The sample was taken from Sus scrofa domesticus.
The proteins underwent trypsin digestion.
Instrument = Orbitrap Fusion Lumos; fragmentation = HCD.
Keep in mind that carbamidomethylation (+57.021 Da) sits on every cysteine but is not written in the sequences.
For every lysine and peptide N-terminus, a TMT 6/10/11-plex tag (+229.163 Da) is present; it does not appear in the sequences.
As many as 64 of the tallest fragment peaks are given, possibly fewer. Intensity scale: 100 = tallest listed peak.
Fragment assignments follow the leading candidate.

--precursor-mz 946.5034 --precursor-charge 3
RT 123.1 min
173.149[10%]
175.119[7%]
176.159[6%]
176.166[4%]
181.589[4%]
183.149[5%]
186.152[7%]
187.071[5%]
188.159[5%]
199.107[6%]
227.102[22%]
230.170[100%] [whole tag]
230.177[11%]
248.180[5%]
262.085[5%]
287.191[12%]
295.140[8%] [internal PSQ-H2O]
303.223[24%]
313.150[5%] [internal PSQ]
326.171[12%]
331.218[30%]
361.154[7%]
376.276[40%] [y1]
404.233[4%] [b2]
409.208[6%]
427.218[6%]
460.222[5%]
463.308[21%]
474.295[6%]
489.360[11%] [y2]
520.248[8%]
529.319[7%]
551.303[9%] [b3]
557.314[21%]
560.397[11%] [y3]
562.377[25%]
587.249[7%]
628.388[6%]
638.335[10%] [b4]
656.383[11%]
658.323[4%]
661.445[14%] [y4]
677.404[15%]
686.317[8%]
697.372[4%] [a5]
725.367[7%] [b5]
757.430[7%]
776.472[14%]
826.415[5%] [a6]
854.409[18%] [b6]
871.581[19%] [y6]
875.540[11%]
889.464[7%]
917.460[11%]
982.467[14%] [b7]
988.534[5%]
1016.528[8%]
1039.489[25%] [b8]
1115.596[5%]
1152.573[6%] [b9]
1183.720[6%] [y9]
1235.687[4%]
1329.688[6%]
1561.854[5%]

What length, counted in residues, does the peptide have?
24 residues in total.

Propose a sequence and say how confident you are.
SSFSSEQGLGESSAAPSQPITAIK [99%]